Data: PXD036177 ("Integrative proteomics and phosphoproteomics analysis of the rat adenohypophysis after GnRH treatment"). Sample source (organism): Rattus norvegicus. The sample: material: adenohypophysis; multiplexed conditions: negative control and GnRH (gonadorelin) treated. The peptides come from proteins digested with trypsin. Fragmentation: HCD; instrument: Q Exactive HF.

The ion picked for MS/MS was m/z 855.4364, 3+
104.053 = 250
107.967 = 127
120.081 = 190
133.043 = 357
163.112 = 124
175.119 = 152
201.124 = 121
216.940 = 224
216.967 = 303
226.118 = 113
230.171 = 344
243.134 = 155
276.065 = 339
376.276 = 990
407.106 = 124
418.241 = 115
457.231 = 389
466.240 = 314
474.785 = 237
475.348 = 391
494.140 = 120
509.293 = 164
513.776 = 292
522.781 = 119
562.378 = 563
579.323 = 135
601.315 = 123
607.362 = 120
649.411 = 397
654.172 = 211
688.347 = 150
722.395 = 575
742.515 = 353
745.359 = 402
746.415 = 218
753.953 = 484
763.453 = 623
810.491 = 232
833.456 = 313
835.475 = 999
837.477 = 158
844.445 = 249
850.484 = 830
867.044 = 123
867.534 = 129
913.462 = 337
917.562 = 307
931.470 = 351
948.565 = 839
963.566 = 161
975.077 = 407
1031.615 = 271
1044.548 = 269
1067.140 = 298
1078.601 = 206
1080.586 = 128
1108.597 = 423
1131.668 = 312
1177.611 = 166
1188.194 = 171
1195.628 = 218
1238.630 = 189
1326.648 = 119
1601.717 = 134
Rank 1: (tmt)-TYLDLLC(cam)SMC(cam)DLSNSSVK(tmt)
Match probability: 0.99
Monoisotopic mass: 2563.2738 Da | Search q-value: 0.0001 | Protein's organism: Rattus norvegicus
Ion assignments: 376.276 = y1, 475.348 = y2, 562.378 = y3, 649.411 = y4, 763.453 = y5, 850.484 = y6, 963.566 = y7, 1078.601 = y8, 1238.630 = y9, 745.359 = y17³⁺, 607.362 = b3, 722.395 = b4, 835.475 = b5, 948.565 = b6, 1108.597 = b7, 1195.628 = b8, 1601.717 = b11, 833.456 = y6-NH3, 1177.611 = b8-H2O, 201.124 = internal LS, 276.065 = internal C(cam)D, 407.106 = internal MC(cam)D, 494.140 = internal SMC(cam)D, 104.053 = Imm-M, 133.043 = Imm-C(cam), 230.171 = tag ion
Apparently also in the isolation window: (tmt)-EGNASGVSLLEALDTILPPTRPTDK(tmt)PLR (4+), giving 175.119 = y1, 601.315 = b4, 688.347 = b5, 742.515 = y4, 931.470 = b8, 1044.548 = b9